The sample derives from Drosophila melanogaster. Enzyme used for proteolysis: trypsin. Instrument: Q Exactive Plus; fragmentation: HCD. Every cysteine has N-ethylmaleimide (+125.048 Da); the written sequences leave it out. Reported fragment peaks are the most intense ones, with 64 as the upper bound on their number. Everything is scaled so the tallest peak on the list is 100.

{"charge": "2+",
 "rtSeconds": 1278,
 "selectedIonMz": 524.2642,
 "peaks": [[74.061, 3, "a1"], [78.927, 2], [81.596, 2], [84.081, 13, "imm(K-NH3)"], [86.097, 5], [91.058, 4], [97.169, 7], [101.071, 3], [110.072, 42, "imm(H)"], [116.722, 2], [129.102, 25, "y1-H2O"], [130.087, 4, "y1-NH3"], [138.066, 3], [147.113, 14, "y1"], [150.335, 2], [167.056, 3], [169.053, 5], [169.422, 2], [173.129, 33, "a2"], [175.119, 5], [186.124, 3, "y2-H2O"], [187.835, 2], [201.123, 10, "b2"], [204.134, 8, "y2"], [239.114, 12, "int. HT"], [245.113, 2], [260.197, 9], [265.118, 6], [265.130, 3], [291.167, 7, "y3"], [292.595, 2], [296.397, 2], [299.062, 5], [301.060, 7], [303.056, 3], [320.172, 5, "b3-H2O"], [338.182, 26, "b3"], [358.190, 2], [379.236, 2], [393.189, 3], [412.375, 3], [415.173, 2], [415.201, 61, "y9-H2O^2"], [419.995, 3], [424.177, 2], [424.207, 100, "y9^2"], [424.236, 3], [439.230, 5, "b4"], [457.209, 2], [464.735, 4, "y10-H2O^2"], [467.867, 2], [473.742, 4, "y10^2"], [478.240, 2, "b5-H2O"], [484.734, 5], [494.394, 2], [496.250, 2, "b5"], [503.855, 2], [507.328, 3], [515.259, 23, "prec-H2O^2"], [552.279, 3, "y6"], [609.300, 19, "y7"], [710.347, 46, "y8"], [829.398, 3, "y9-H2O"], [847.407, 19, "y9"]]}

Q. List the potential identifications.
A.
1. TVHTGGGFSGK [99%]

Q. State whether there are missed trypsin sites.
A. Missed sites: 0.